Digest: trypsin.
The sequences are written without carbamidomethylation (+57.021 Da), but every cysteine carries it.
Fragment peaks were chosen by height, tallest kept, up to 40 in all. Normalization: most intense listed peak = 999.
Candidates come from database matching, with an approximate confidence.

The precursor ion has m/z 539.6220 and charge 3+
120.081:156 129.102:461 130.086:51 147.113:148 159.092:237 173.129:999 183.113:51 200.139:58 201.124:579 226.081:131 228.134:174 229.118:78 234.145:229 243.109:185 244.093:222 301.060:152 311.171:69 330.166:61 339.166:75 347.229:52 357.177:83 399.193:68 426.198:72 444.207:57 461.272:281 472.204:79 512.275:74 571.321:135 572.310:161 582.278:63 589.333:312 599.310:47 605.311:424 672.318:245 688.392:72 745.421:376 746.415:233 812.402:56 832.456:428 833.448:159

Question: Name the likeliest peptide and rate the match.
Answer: SLENLDLSGVQNISK
Posterior probability: 99%
Competing matches: -

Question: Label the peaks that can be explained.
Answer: a2+ = 173.129; b2+ = 201.124; y1-H2O+ = 129.102; y8+ = 832.456; y7+ = 745.421; y5+ = 589.333; y4+ = 461.272; b6+ = 672.318; y2+ = 234.145; int. EN = 244.093; int. QN = 243.109; int. NL = 228.134; y5-NH3+ = 572.310; y1+ = 147.113; y5-H2O+ = 571.321; int. EN-H2O = 226.081; int. LEN = 357.177; int. ENLD = 472.204; int. LD = 229.118; int. LEN-H2O = 339.166; b4-H2O+ = 426.198; b3+ = 330.166; int. NL-CO = 200.139; b4+ = 444.207; y3+ = 347.229; b2-H2O+ = 183.113; y1-NH3+ = 130.086

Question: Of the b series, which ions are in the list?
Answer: b2, b3, b4 and b6.